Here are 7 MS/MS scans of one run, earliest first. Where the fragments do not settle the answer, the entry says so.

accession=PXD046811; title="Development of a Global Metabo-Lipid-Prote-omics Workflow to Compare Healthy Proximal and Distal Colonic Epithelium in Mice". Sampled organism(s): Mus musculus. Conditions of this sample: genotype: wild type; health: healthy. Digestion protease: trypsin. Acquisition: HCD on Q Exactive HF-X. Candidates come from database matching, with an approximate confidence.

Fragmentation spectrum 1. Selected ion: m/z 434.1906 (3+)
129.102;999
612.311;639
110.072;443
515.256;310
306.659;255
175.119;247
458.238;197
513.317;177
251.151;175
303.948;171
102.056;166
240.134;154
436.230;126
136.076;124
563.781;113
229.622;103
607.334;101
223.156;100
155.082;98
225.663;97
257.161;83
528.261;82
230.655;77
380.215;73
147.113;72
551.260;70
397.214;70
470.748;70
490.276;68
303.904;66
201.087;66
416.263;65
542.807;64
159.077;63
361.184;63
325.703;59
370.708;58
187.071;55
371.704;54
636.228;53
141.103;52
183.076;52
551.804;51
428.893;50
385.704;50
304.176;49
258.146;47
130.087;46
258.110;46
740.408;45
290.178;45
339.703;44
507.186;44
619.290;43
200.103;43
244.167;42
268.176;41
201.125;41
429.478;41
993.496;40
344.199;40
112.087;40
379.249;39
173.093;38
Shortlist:
- QEHEEPDGGFR | probable
Fragment assignments:
| m/z | ion |
|---|---|
| 175.12 | y1 |
| 436.23 | y4 |
| 551.26 | y5 |
| 258.11 | b2 |
| 304.18 | y2-H2O |
| 507.19 | b4-NH3 |
| 636.23 | b5-NH3 |
| 102.06 | imm(E) |
| 110.07 | imm(H) |
| 112.09 | imm(R-NH3) |
Probably co-isolated: HLKVEADAEKPGPADR [z=4] - b2 251.15, y3 361.18, y4 458.24, y5 515.26, y6 612.31, y7 740.41, b9 993.50

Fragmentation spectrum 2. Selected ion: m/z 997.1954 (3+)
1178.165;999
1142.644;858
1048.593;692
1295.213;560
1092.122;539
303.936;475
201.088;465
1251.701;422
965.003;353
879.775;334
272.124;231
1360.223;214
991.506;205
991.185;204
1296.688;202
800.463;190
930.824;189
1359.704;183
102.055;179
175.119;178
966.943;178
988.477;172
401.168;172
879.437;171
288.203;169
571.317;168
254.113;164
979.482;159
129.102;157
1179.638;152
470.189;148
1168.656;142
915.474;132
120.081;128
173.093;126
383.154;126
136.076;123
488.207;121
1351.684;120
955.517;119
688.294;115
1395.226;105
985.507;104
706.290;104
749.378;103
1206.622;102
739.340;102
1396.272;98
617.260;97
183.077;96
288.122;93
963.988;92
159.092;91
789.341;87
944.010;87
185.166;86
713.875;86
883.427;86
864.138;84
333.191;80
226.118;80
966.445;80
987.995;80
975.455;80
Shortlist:
- EAAESFATSPLSYRPVAIALDTKGPEIR | probable
Fragment assignments:
| m/z | ion |
|---|---|
| 175.12 | y1 |
| 288.20 | y2 |
| 571.32 | y5 |
| 800.46 | y7 |
| 915.47 | y8 |
| 1048.59 | y19²⁺ |
| 1092.12 | y20²⁺ |
| 1142.64 | y21²⁺ |
| 1178.17 | y22²⁺ |
| 1251.70 | y23²⁺ |
| 1295.21 | y24²⁺ |
| 1359.70 | y25²⁺ |
| 1395.23 | y26²⁺ |
| 201.09 | b2 |
| 272.12 | b3 |
| 401.17 | b4 |
| 488.21 | b5 |
| 1351.68 | b26²⁺ |
| 183.08 | b2-H2O |
| 254.11 | b3-H2O |
| 383.15 | b4-H2O |
| 470.19 | b5-H2O |
| 617.26 | b6-H2O |
| 688.29 | b7-H2O |
| 789.34 | b8-H2O |
| 102.06 | a1 |
| 173.09 | a2 |
| 991.19 | precursor-H2O³⁺ |
| 991.51 | precursor-NH3³⁺ |
| 288.12 | internal-AES |
| 120.08 | imm(F) |
| 136.08 | imm(Y) |

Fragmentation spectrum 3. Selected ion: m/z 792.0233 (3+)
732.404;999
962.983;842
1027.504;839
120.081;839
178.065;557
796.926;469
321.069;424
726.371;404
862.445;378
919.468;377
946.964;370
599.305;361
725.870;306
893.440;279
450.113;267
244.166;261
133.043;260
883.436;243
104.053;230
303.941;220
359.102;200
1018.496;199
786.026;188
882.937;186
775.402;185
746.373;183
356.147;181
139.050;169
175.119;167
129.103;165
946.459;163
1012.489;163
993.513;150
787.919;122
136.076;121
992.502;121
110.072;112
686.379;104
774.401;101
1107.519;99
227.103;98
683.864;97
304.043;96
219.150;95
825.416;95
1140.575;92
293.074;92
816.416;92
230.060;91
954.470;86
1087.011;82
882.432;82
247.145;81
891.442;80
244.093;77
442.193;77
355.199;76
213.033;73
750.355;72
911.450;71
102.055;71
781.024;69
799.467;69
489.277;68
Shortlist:
- C(+57.02)C(+57.02)ESNMEPLFEGYIEALRR | secure
Fragment assignments:
| m/z | ion |
|---|---|
| 175.12 | y1 |
| 489.28 | y8²⁺ |
| 732.40 | y12²⁺ |
| 796.93 | y13²⁺ |
| 862.45 | y14²⁺ |
| 919.47 | y15²⁺ |
| 962.98 | y16²⁺ |
| 1027.50 | y17²⁺ |
| 1107.52 | y18²⁺ |
| 321.07 | b2 |
| 450.11 | b3 |
| 787.92 | y13-H2O²⁺ |
| 954.47 | y16-NH3²⁺ |
| 1018.50 | y17-H2O²⁺ |
| 133.04 | a1 |
| 293.07 | a2 |
| 786.03 | precursor-H2O³⁺ |
| 227.10 | internal-EP |
| 102.06 | imm(E) |
| 104.05 | imm(M) |
| 120.08 | imm(F) |
| 136.08 | imm(Y) |

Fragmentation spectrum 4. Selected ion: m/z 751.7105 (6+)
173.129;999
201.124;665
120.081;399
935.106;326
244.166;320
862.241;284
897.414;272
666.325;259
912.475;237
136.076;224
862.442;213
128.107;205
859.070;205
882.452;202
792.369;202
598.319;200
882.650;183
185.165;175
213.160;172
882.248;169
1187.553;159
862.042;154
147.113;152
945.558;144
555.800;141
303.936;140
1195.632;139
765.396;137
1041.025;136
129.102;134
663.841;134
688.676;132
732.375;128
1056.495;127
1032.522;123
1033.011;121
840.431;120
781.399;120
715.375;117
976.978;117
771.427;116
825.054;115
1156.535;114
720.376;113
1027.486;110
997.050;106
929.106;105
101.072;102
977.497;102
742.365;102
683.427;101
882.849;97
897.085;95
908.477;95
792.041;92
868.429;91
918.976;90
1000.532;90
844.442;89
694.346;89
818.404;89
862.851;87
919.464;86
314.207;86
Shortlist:
- VTGEDPYPHKFHVDISLTQFIQEYSHLQPGDHLTDVTLK | uncertain
Fragment assignments:
| m/z | ion |
|---|---|
| 147.11 | y1 |
| 1195.63 | y11 |
| 598.32 | y11²⁺ |
| 912.48 | y16²⁺ |
| 976.98 | y17²⁺ |
| 1041.03 | y18²⁺ |
| 694.35 | y18³⁺ |
| 201.12 | b2 |
| 868.43 | b15²⁺ |
| 129.10 | y1-H2O |
| 1032.52 | y18-NH3²⁺ |
| 173.13 | a2 |
| 314.21 | internal-ISL |
| 101.07 | imm(Q) |
| 120.08 | imm(F) |
| 136.08 | imm(Y) |
Probably co-isolated: LSFEDFVTMTASR [z=2] - y6 666.33, y7 765.40, y9 1027.49, y10 1156.54

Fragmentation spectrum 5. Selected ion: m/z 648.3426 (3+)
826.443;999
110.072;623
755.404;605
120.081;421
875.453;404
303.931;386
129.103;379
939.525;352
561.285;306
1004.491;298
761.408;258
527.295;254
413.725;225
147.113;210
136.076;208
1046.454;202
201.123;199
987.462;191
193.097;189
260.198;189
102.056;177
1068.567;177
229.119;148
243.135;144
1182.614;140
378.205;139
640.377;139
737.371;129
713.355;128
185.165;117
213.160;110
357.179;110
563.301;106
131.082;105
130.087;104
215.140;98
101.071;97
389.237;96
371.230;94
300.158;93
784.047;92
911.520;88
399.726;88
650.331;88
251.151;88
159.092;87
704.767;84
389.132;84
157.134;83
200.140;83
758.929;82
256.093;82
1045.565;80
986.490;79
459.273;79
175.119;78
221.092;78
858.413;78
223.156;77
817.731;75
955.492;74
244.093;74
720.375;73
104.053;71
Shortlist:
- ARDAILDALENLSGDELK | secure
Fragment assignments:
| m/z | ion |
|---|---|
| 147.11 | y1 |
| 260.20 | y2 |
| 389.24 | y3 |
| 561.29 | y5 |
| 761.41 | y7 |
| 875.45 | y8 |
| 1004.49 | y9 |
| 527.30 | b5 |
| 640.38 | b6 |
| 755.40 | b7 |
| 378.21 | b7²⁺ |
| 826.44 | b8 |
| 413.73 | b8²⁺ |
| 939.53 | b9 |
| 1068.57 | b10 |
| 1182.61 | b11 |
| 720.38 | b14²⁺ |
| 129.10 | y1-H2O |
| 130.09 | y1-NH3 |
| 371.23 | y3-H2O |
| 858.41 | y8-NH3 |
| 986.49 | y9-H2O |
| 987.46 | y9-NH3 |
| 201.12 | internal-LS |
| 215.14 | internal-LE-CO |
| 229.12 | internal-LD |
| 243.14 | internal-LE |
| 244.09 | internal-EN |
| 300.16 | internal-DAI |
| 357.18 | internal-LEN |
| 389.13 | internal-SGDE |
| 102.06 | imm(E) |

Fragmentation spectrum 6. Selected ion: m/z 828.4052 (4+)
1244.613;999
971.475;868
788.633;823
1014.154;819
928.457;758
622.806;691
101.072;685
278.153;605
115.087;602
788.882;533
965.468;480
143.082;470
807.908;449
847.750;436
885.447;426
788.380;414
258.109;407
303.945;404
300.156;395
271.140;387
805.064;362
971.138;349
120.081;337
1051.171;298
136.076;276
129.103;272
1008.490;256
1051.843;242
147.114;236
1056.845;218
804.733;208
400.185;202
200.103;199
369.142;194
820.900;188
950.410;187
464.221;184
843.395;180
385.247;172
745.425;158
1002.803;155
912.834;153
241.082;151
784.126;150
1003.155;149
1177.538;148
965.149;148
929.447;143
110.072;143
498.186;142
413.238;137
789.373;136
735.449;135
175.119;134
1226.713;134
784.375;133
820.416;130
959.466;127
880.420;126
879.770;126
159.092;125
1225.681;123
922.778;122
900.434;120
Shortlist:
- AAQEQELESLREQLASVNHNIEEVEADMK | probable
Fragment assignments:
| m/z | ion |
|---|---|
| 147.11 | y1 |
| 278.15 | y2 |
| 464.22 | y4 |
| 950.41 | y8 |
| 1177.54 | y10 |
| 843.40 | y15²⁺ |
| 804.73 | y21³⁺ |
| 847.75 | y22³⁺ |
| 885.45 | y23³⁺ |
| 928.46 | y24³⁺ |
| 971.14 | y25³⁺ |
| 1014.15 | y26³⁺ |
| 1056.85 | y27³⁺ |
| 143.08 | b2 |
| 271.14 | b3 |
| 400.19 | b4 |
| 129.10 | y1-H2O |
| 115.09 | a2 |
| 300.16 | internal-VEA |
| 101.07 | imm(Q) |
| 110.07 | imm(H) |
| 805.06 | y21³⁺ 13C |
| 971.48 | y25³⁺ 13C |

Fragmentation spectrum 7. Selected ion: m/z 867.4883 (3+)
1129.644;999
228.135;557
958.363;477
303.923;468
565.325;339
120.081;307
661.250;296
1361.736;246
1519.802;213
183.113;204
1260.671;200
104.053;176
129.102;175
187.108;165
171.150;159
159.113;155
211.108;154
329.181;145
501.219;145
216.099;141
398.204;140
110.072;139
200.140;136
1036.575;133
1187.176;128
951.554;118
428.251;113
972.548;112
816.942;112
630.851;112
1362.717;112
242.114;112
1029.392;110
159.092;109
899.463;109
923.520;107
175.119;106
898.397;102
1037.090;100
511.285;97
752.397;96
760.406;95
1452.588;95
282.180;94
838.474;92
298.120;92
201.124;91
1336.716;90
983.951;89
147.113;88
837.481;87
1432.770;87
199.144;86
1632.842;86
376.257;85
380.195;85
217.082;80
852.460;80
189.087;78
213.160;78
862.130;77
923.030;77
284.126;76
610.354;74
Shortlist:
- LNTSIQVVLLSATMPTDVLEVTKK | secure
Fragment assignments:
| m/z | ion |
|---|---|
| 147.11 | y1 |
| 376.26 | y3 |
| 1129.64 | y10 |
| 565.33 | y10²⁺ |
| 1260.67 | y11 |
| 630.85 | y11²⁺ |
| 1361.74 | y12 |
| 1432.77 | y13 |
| 1519.80 | y14 |
| 760.41 | y14²⁺ |
| 816.94 | y15²⁺ |
| 923.03 | y17²⁺ |
| 972.55 | y18²⁺ |
| 1036.58 | y19²⁺ |
| 1187.18 | y22²⁺ |
| 228.14 | b2 |
| 329.18 | b3 |
| 129.10 | y1-H2O |
| 211.11 | b2-NH3 |
| 398.20 | b4-H2O |
| 511.29 | b5-H2O |
| 837.48 | b8-H2O |
| 838.47 | b8-NH3 |
| 951.55 | b9-NH3 |
| 200.14 | a2 |
| 171.15 | internal-VV-CO |
| 183.11 | internal-SI-H2O |
| 189.09 | internal-TS |
| 199.14 | internal-VV |
| 201.12 | internal-SI |
| 213.16 | internal-VL |
| 216.10 | internal-NT |
| 217.08 | internal-TD |
| 428.25 | internal-SIQV |
| 104.05 | imm(M) |